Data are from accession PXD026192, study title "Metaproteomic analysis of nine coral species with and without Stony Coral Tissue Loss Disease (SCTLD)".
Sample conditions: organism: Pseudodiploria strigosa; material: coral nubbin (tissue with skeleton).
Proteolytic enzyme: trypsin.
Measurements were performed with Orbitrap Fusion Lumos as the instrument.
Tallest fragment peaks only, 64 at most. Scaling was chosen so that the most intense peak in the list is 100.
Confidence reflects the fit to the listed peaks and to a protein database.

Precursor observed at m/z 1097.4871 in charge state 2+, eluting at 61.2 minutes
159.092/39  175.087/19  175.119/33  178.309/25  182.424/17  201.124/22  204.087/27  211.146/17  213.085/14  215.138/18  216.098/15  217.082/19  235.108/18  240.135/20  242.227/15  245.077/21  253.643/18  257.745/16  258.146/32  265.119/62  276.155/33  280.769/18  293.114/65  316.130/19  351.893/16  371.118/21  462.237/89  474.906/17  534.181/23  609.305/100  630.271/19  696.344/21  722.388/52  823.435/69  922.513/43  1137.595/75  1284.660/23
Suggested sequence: YESGDEDNFSQVTLFWEK
Confidence in the match: 99%
Modifications: none | Elemental formula: C99H136N22O35 | Monoisotopic mass: 2192.9538 Da | Error: +2.6 ppm | Intensity explained: 72% | Backbone bonds with an ion: 9 of 17 | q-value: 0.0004
Peak assignments: 276.155 = y2+; 462.237 = y3+; 609.305 = y4+; 722.388 = y5+; 823.435 = y6+; 922.513 = y7+; 1137.595 = y9+; 1284.660 = y10+; 293.114 = b2+; 258.146 = y2-H2O+; 534.181 = b5-H2O+; 265.119 = a2+; 201.124 = internal VT; 215.138 = internal TL; 216.098 = internal SQ; 217.082 = internal ES; 235.108 = internal FS; 245.077 = internal DE; 316.130 = internal WE; 159.092 = imm W